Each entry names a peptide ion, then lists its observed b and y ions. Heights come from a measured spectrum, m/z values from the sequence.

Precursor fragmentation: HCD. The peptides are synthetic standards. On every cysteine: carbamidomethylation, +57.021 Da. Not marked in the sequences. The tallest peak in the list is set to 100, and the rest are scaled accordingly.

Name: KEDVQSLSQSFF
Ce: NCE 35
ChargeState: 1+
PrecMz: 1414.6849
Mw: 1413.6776
mzs: [166.086, 258.145, 313.155, 373.172, 400.187, 472.240, 528.245, 600.299, 615.277, 687.331, 728.361, 800.415, 815.393, 887.447, 943.452, 1015.505, 1102.537, 1249.606]
intensities: [4, 22, 9, 45, 5, 40, 8, 72, 8, 62, 3, 100, 6, 53, 6, 45, 32, 17]
assignment: ["y1", "b2", "y2", "b3", "y3", "b4", "y4", "b5", "y5", "b6", "y6", "b7", "y7", "b8", "y8", "b9", "b10", "b11"]

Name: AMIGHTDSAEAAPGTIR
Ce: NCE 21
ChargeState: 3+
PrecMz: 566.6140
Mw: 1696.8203
mzs: [175.119, 203.085, 272.166, 288.203, 307.685, 316.169, 343.203, 389.251, 407.182, 407.725, 442.700, 446.272, 507.221, 510.249, 542.740, 543.325, 578.259, 611.297, 614.362, 626.785, 655.296, 685.399, 691.837, 726.324, 748.379, 813.356, 813.899, 814.442, 884.393, 1013.436, 1084.473, 1155.510]
intensities: [1, 3, 45, 1, 7, 1, 1, 1, 1, 1, 3, 4, 31, 1, 62, 100, 19, 1, 12, 1, 1, 11, 1, 1, 5, 2, 1, 3, 6, 10, 9, 12]
assignment: ["y1", "b2", "y5++", "y2", "y6++", "b3", "y7++", "y3", "b8++", "y8++", "b9++", "y4", "b10++", "b5", "b11++", "y5", "b12++", "b6", "y6", "b13++", "b14++", "y7", "y14++", "b7", "y15++", "b8", "y16++", "y8", "b9", "b10", "b11", "b12"]

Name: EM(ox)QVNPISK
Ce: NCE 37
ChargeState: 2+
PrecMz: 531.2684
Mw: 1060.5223
mzs: [147.113, 222.644, 234.145, 277.085, 347.229, 405.144, 444.282, 466.747, 504.212, 558.325, 618.255, 657.393, 715.308, 785.452]
intensities: [17, 1, 84, 11, 9, 4, 100, 2, 2, 53, 5, 26, 1, 24]
assignment: ["y1", "y4++", "y2", "b2", "y3", "b3", "y4", "y8++", "b4", "y5", "b5", "y6", "b6", "y7"]

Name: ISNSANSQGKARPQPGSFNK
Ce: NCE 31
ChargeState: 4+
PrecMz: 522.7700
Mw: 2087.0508
mzs: [131.081, 147.113, 201.123, 261.156, 402.198, 437.725, 494.246, 495.256, 501.267, 515.775, 539.281, 551.294, 552.278, 562.961, 591.971, 629.986, 643.852, 647.989, 649.330, 658.996, 707.881, 751.397, 808.419, 843.937, 874.442, 887.453]
intensities: [1, 7, 16, 3, 1, 1, 1, 1, 2, 2, 8, 6, 1, 13, 29, 52, 10, 4, 3, 100, 4, 9, 16, 10, 2, 9]
assignment: ["y2++", "y1", "b2", "y2", "b4", "y8++", "b10++", "y4", "y14+++", "y9++", "y15+++", "y10++", "y5", "y16+++", "y17+++", "y18+++", "y12++", "b19+++", "y6", "y19+++", "y13++", "y14++", "y15++", "y16++", "y8", "y17++"]

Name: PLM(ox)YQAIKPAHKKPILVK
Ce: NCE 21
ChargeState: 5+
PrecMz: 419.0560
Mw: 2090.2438
mzs: [147.113, 211.144, 246.181, 285.205, 358.180, 359.265, 413.300, 420.283, 422.894, 457.978, 465.592, 481.657, 481.829, 508.290, 521.243, 565.874, 578.698, 616.031, 629.922, 649.301]
intensities: [9, 6, 5, 3, 20, 12, 7, 6, 5, 21, 2, 100, 4, 6, 25, 26, 6, 3, 15, 6]
assignment: ["y1", "b2", "y2", "y5++", "b3", "y3", "y7++", "y11+++", "b11+++", "y12+++", "b12+++", "y13+++", "y8++", "b13+++", "b4", "y10++", "y15+++", "b16+++", "y11++", "b5"]

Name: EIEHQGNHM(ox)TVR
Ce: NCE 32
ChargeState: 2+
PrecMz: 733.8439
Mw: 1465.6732
mzs: [175.119, 274.187, 509.235, 522.270, 548.259, 612.781, 637.294, 830.394, 958.452, 1095.511]
intensities: [56, 28, 45, 36, 90, 28, 26, 100, 81, 22]
assignment: ["y1", "y2", "b4", "y4", "y9++", "y10++", "b5", "y7", "y8", "y9"]

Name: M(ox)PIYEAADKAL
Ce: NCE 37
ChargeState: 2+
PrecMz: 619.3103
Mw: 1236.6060
mzs: [132.102, 203.139, 245.095, 331.234, 358.180, 446.261, 517.298, 521.243, 588.335, 650.285, 717.378, 721.323, 792.360, 880.441, 907.387, 993.525, 1090.578]
intensities: [24, 24, 61, 32, 100, 18, 16, 17, 29, 16, 20, 20, 7, 37, 11, 7, 8]
assignment: ["y1", "y2", "b2", "y3", "b3", "y4", "y5", "b4", "y6", "b5", "y7", "b6", "b7", "y8", "b8", "y9", "y10"]

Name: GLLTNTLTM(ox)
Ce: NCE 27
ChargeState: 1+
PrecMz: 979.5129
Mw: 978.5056
mzs: [166.053, 171.113, 267.101, 284.197, 380.185, 385.245, 499.287, 595.276, 600.335, 713.419, 809.407, 814.467]
intensities: [17, 6, 100, 25, 32, 28, 16, 24, 68, 43, 17, 25]
assignment: ["y1", "b2", "y2", "b3", "y3", "b4", "b5", "y5", "b6", "b7", "y7", "b8"]

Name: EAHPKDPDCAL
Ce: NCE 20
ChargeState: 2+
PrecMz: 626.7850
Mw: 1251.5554
mzs: [132.102, 201.087, 203.139, 338.146, 363.170, 435.199, 445.704, 458.216, 525.719, 526.745, 561.238, 562.264, 563.294, 575.249, 678.321, 690.276, 818.371, 890.400, 915.424, 1050.431, 1052.483, 1121.468]
intensities: [1, 1, 6, 78, 11, 2, 2, 1, 27, 77, 100, 15, 2, 15, 10, 3, 3, 8, 63, 3, 1, 1]
assignment: ["y1", "b2", "y2", "b3", "y3", "b4", "b8++", "y8++", "b9++", "y9++", "b10++", "y10++", "b5", "y5", "b6", "y6", "y7", "b8", "y8", "b9", "y9", "b10"]

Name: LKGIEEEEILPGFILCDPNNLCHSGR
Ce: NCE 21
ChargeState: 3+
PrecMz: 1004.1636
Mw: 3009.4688
mzs: [175.119, 232.140, 242.186, 299.208, 319.172, 412.292, 456.231, 527.746, 541.334, 585.259, 616.262, 654.856, 665.275, 670.377, 721.817, 728.390, 729.346, 778.359, 784.932, 799.420, 841.474, 843.389, 880.404, 921.490, 928.462, 928.930, 979.003, 985.472, 1027.529, 1041.546, 1042.014, 1054.485, 1084.551, 1106.536, 1141.572, 1154.630, 1169.512, 1171.057, 1198.114, 1235.578, 1278.130, 1300.099, 1308.705, 1329.542, 1356.641, 1385.152, 1442.626, 1455.773, 1568.857, 1681.941, 1856.853, 1956.999]
intensities: [2, 4, 19, 2, 8, 9, 8, 100, 12, 6, 11, 2, 10, 8, 14, 12, 4, 7, 11, 8, 6, 3, 2, 2, 10, 89, 9, 49, 2, 29, 14, 26, 2, 13, 2, 43, 11, 13, 4, 12, 2, 20, 2, 14, 2, 26, 8, 4, 5, 2, 3, 11]
assignment: ["y1", "y2", "b2", "b3", "y3", "b4", "y4", "y9++", "b5", "y10++", "y5", "b12++", "y11++", "b6", "y12++", "b13++", "y6", "y13++", "b14++", "b7", "b15++", "y7", "y15++", "b16++", "b8", "y16++", "b17++", "y17++", "b18++", "b9", "y18++", "y9", "b19++", "y19++", "b20++", "b10", "y10", "y20++", "b21++", "y21++", "b22++", "y22++", "b12", "y11", "y23++", "y24++", "y12", "b13", "b14", "b15", "y16", "b17"]